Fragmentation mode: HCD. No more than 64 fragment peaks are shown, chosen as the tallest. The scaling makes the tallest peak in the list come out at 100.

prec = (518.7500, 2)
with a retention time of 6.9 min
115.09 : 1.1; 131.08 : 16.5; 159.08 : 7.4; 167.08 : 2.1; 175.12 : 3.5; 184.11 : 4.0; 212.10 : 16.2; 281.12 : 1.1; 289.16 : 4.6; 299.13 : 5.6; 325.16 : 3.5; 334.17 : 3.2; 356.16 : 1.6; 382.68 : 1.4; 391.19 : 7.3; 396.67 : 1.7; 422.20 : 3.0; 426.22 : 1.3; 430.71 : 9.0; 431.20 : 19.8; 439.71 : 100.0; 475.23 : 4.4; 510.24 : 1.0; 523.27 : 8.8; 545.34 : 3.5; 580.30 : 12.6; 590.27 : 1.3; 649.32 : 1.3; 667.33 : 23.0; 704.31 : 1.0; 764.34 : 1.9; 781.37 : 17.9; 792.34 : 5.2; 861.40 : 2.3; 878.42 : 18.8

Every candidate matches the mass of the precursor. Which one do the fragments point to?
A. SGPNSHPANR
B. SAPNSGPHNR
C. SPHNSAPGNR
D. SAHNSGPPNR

B: SAPNSGPHNR.

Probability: 0.99
Fragment annotation:
y8²⁺: 439.71
y6: 667.33
y8-NH3²⁺: 431.20
y8: 878.42
y7: 781.37
a2: 131.08
internal PN: 212.10
y5: 580.30
y8-H2O²⁺: 430.71
y4: 523.27
b2: 159.08
y7²⁺: 391.19
internal PNS: 299.13
y2: 289.16
y9²⁺: 475.23
internal PN-CO: 184.11
y1: 175.12
y6-H2O²⁺: 325.16
y6²⁺: 334.17
y8-NH3: 861.40
y7-NH3: 764.34
internal PNSG: 356.16
y7-NH3²⁺: 382.68
y3: 426.22
internal PNSGPH: 590.27
y6-H2O: 649.32
internal PNS-H2O: 281.12
precursor-NH3²⁺: 510.24